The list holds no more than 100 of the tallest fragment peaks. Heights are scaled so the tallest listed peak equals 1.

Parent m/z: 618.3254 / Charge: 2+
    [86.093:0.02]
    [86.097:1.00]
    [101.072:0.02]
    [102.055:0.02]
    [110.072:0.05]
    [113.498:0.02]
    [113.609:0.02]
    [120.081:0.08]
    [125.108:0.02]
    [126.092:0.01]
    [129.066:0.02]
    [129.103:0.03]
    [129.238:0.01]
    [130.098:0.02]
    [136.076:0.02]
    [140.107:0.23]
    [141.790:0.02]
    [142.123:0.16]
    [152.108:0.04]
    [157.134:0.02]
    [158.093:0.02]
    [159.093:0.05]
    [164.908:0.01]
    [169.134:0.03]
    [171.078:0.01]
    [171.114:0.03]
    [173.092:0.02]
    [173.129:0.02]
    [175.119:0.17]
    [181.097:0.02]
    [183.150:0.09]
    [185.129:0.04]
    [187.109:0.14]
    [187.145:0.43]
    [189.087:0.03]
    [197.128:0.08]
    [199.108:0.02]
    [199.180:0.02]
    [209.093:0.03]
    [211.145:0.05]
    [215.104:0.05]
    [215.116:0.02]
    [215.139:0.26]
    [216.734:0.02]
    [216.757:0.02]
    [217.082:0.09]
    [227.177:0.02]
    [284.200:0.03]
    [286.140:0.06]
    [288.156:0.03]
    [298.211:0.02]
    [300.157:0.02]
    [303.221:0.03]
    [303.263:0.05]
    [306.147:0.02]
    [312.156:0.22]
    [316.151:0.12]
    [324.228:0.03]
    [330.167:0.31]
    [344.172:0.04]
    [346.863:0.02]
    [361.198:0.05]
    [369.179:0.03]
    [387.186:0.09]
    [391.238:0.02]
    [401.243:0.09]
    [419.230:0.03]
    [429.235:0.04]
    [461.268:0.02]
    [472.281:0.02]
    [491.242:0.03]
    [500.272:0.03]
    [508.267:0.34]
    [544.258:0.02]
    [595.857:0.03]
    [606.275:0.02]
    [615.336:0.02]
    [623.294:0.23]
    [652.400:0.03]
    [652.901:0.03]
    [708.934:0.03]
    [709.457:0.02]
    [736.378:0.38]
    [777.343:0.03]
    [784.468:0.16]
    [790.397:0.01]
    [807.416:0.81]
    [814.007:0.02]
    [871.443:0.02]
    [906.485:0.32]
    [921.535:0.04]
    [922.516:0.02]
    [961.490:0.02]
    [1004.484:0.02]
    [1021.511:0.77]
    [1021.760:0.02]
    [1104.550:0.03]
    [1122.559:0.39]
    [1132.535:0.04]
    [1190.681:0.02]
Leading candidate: ITDVALDFWR
Confidence: 99%
Next best: -
Formula: C58H86N14O16 | Calculated mass: 1234.6346 Da | Precursor mass error: +1.3 ppm | Bonds covered: 9 of 9 | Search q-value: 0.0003 | From protein: Torsin-1A (TOR1A, O14656) | Protein positions: 214-223 | Order not fixed by the main ion series: none
Peak labels: 86.097 immonium L/I; 120.081 immonium F; 157.134 AL-CO internal; 158.093 y1-NH3; 159.093 immonium W; 171.114 VA internal; 175.119 y1; 185.129 AL internal; 187.109 DV-CO internal; 187.145 a2; 189.087 TD-CO internal; 197.128 b2-H2O; 215.104 DV internal; 215.139 b2; 217.082 TD internal; 286.140 DVA internal; 300.157 ALD internal; 312.156 b3-H2O; 316.151 TDV internal; 330.167 b3; 344.172 y2-NH3; 361.198 y2; 387.186 TDVA internal; 401.243 a4; 429.235 b4; 491.242 y3-NH3; 500.272 b5; 508.267 y3; 623.294 y4; 736.378 y5; 807.416 y6; 906.485 y7; 1004.484 y8-NH3; 1021.511 y8; 1104.550 y9-H2O; 1122.559 y9

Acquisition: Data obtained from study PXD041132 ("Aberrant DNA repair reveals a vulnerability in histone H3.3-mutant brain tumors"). The sample under study is from Homo sapiens. Conditions of this sample: strain: U2OS; material: cells (histone gel bands from total extract). Cleavage enzyme: trypsin. The instrument was Q Exactive HF, and the fragmentation method was HCD.